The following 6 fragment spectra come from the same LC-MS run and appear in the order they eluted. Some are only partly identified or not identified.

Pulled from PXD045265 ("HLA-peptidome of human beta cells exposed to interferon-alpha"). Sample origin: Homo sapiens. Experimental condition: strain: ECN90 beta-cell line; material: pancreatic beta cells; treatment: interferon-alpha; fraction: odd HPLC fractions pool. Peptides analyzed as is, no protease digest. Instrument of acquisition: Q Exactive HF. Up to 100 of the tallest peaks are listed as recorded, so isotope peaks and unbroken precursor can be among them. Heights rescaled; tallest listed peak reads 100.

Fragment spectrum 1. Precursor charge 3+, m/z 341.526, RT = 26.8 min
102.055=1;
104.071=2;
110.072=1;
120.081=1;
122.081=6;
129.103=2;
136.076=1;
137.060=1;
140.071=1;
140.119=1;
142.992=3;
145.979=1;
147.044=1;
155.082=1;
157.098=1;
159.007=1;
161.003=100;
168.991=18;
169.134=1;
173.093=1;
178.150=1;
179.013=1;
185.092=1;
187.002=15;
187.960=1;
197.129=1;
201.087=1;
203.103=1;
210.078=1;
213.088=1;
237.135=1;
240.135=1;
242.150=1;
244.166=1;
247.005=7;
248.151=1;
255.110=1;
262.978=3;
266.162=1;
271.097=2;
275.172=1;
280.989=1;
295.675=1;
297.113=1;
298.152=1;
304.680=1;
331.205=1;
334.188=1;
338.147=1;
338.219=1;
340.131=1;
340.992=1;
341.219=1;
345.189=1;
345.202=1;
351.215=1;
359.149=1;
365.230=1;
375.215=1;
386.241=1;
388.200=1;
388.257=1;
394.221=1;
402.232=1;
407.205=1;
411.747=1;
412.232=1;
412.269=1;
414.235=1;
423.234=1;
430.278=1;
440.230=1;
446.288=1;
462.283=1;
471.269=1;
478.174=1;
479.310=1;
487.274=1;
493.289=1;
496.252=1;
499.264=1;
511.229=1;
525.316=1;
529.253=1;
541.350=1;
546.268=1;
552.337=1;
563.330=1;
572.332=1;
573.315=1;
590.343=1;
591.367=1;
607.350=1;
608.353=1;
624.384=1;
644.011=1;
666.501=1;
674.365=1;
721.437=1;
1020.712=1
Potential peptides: {"AETPVHKQI": "about even"}
Ions assigned: 102.055 [Imm-E]; 110.072 [Imm-H]; 173.093 [a2]; 201.087 [b2]; 242.150 [y2-H2O]; 388.257 [y3]; 411.747 [y7^2]; 525.316 [y4]; 607.350 [y5-NH3]; 624.384 [y5]; 721.437 [y6]

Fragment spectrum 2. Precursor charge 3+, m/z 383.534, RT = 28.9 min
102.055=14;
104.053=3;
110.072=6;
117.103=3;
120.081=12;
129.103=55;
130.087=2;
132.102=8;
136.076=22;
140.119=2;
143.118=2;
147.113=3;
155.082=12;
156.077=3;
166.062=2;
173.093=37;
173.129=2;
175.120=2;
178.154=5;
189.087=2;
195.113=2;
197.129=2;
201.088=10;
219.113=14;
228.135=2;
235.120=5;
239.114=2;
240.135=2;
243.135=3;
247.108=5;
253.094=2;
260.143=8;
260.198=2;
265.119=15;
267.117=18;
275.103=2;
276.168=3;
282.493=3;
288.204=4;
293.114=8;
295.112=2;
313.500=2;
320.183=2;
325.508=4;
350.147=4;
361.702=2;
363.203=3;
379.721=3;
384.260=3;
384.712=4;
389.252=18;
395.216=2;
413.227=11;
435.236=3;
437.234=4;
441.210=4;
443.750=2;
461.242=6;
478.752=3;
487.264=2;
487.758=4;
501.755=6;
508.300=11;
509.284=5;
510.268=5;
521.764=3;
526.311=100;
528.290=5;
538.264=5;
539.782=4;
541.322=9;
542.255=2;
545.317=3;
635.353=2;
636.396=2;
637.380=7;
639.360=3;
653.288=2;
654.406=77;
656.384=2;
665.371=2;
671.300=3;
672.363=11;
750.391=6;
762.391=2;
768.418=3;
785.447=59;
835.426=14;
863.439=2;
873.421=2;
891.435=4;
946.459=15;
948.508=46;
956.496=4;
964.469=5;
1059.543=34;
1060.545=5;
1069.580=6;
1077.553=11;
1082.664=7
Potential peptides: {"AEYMKHTRL": "almost certain"}
Ions assigned: 102.055 [Imm-E]; 104.053 [Imm-M]; 110.072 [Imm-H]; 132.102 [y1]; 136.076 [Imm-Y]; 173.093 [a2]; 201.088 [b2]; 239.114 [internal-HT]; 260.143 [internal-MK]; 265.119 [internal-EY-CO]; 267.117 [internal-YM-CO]; 275.103 [internal-EY-H2O]; 288.204 [y2]; 293.114 [internal-EY]; 295.112 [internal-YM]; 389.252 [y3]; 395.216 [internal-HTR]; 508.300 [y4-H2O]; 509.284 [y4-NH3]; 526.311 [y4]; 636.396 [y5-H2O]; 637.380 [y5-NH3]; 654.406 [y5]; 768.418 [y6-NH3]; 785.447 [y6]; 948.508 [y7]; 1059.543 [y8-H2O]; 1060.545 [y8-H2O M+1]; 1077.553 [y8]

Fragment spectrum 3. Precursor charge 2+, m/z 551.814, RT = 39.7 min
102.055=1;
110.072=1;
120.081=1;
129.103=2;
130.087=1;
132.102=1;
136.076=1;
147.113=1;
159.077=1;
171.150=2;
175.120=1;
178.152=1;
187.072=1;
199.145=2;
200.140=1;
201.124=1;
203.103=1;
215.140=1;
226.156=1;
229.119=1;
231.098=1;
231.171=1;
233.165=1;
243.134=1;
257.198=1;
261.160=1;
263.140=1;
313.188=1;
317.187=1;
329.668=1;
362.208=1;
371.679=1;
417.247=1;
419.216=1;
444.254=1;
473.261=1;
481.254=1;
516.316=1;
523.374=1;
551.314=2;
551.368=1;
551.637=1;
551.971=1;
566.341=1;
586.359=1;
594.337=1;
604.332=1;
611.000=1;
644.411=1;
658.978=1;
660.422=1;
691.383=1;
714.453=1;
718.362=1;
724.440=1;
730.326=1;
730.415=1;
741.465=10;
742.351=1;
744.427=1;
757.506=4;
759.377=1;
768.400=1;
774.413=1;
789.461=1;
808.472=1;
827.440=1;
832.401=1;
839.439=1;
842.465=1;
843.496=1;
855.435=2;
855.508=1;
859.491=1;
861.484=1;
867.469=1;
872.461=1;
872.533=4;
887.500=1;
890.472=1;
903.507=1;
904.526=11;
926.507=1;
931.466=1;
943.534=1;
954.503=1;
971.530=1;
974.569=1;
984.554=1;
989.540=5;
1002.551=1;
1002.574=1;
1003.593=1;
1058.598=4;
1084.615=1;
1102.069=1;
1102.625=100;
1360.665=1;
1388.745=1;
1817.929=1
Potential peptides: {"TEDRRTLVL": "highly likely"}
Ions assigned: 102.055 [Imm-E]; 132.102 [y1]; 203.103 [a2]; 231.098 [b2]; 231.171 [y2]; 329.668 [b5^2]; 371.679 [b6-NH3^2]; 742.351 [b6-NH3]; 757.506 [y6]; 759.377 [b6]; 855.435 [b7-NH3]; 855.508 [y7-NH3]; 872.461 [b7]; 872.533 [y7]; 943.534 [a8]; 954.503 [b8-NH3]; 971.530 [b8]; 984.554 [y8-NH3]; 1102.625 [precursor]
Probably mixed in: VVYPKVIER [z=2] - 175.120 [y1]; 199.145 [b2]; 362.208 [b3]; 417.247 [y3]; 516.316 [y4]; 644.411 [y5]; 741.465 [y6]; 904.526 [y7]; 1003.593 [y8]

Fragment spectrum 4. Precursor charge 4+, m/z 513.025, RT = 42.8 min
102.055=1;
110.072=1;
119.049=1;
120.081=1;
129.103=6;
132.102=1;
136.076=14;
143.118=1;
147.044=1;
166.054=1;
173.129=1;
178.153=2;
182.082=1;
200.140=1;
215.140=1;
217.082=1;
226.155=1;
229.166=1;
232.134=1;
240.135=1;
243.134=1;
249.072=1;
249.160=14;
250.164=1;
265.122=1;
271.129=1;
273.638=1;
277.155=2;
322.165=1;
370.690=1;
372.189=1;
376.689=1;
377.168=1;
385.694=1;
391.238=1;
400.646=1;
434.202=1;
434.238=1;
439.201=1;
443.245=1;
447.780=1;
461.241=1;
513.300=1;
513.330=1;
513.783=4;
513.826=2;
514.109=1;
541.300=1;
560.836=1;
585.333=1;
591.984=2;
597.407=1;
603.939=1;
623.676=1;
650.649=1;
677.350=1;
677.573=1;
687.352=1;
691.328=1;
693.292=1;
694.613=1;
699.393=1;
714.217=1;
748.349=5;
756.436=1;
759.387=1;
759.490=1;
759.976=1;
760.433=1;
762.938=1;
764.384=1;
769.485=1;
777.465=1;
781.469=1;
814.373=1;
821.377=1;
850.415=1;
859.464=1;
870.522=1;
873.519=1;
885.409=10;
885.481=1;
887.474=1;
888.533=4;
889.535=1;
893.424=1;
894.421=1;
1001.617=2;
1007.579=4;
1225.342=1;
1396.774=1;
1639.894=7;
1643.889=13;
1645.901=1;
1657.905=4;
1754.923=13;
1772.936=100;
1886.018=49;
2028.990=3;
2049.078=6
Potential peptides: {"YIEFTRILKHGAKDKDD": "highly likely"}
Ions assigned: 102.055 [Imm-E]; 110.072 [Imm-H]; 120.081 [Imm-F]; 136.076 [Imm-Y]; 200.140 [internal-AK]; 215.140 [internal-IE-CO]; 243.134 [internal-IE]; 249.072 [y2]; 249.160 [a2]; 250.164 [a2 M+1]; 277.155 [b2]; 372.189 [internal-GAKD]; 377.168 [y3]; 434.202 [y8-H2O^2]; 691.328 [y6]; 748.349 [y7]; 885.409 [y8]; 1643.889 [y14]; 1754.923 [y15-H2O]; 1772.936 [y15]; 1886.018 [y16]; 2049.078 [precursor]

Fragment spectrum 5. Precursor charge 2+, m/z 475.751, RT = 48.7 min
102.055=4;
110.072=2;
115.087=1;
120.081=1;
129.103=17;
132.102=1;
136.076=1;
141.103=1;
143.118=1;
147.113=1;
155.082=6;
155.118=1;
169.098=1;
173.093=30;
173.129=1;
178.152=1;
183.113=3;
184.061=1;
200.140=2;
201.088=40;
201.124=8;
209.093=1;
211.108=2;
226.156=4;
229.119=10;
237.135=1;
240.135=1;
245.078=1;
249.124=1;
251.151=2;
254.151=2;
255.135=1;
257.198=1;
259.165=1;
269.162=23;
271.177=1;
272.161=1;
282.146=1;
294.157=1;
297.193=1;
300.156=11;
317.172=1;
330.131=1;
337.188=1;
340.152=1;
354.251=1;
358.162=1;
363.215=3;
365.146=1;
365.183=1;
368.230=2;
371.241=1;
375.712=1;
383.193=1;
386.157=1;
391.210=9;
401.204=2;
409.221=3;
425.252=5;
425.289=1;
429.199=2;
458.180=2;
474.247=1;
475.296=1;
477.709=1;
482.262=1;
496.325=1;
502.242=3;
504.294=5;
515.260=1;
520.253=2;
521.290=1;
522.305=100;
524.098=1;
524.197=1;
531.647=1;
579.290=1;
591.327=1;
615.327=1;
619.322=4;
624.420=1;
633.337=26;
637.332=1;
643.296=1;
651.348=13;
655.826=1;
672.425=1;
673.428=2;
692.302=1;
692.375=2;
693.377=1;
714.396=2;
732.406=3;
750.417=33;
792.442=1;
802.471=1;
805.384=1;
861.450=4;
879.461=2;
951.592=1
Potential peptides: {"AEVEPGVHL": "almost certain"}
Ions assigned: 102.055 [Imm-E]; 110.072 [Imm-H]; 132.102 [y1]; 155.082 [internal-PG]; 173.093 [a2]; 201.088 [b2]; 201.124 [internal-EV-CO]; 211.108 [internal-EV-H2O]; 229.119 [internal-EV]; 237.135 [internal-VH]; 251.151 [y2-H2O]; 254.151 [internal-PGV]; 269.162 [y2]; 272.161 [a3]; 282.146 [b3-H2O]; 294.157 [internal-GVH]; 300.156 [b3]; 317.172 [y6-H2O^2]; 340.152 [internal-EVE-H2O]; 358.162 [internal-EVE]; 368.230 [y3]; 375.712 [y7^2]; 383.193 [internal-VEPG]; 391.210 [internal-PGVH]; 401.204 [a4]; 425.252 [y4]; 429.199 [b4]; 522.305 [y5]; 633.337 [y6-H2O]; 651.348 [y6]; 732.406 [y7-H2O]; 750.417 [y7]; 861.450 [y8-H2O]; 879.461 [y8]

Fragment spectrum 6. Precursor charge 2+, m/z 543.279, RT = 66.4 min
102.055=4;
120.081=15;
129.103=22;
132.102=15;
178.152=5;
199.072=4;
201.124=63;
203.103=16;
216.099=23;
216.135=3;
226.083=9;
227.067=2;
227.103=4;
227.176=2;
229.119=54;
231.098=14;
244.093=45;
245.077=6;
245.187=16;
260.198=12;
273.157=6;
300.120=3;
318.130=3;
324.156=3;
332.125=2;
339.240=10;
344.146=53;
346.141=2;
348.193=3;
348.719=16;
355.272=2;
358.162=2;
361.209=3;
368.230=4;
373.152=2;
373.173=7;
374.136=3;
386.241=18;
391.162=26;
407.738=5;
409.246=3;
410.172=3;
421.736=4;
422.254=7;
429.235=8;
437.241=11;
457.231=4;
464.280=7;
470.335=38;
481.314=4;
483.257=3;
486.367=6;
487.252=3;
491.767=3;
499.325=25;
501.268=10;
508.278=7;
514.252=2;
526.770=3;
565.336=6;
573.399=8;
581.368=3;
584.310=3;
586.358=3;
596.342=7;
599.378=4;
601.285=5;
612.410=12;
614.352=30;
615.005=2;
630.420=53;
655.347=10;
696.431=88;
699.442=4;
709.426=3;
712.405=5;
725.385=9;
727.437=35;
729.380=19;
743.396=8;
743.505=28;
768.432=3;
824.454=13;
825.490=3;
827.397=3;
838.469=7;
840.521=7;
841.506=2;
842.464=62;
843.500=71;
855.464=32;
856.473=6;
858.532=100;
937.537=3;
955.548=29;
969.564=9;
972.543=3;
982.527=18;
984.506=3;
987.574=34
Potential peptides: {"TESLFFDKV": "highly likely"}
Ions assigned: 102.055 [Imm-E]; 120.081 [Imm-F]; 203.103 [a2]; 231.098 [b2]; 300.120 [b3-H2O]; 318.130 [b3]; 361.209 [y3]; 508.278 [y4]; 655.347 [y5]; 768.432 [y6]; 855.464 [y7]; 856.473 [y7 M+1]; 984.506 [y8]
Probably mixed in: NEFPEPIKL [z=2] - 132.102 [y1]; 244.093 [b2]; 260.198 [y2]; 391.162 [b3]; 470.335 [y4]; 599.378 [y5]; 696.431 [y6]; 827.397 [b7]; 843.500 [y7]; 972.543 [y8]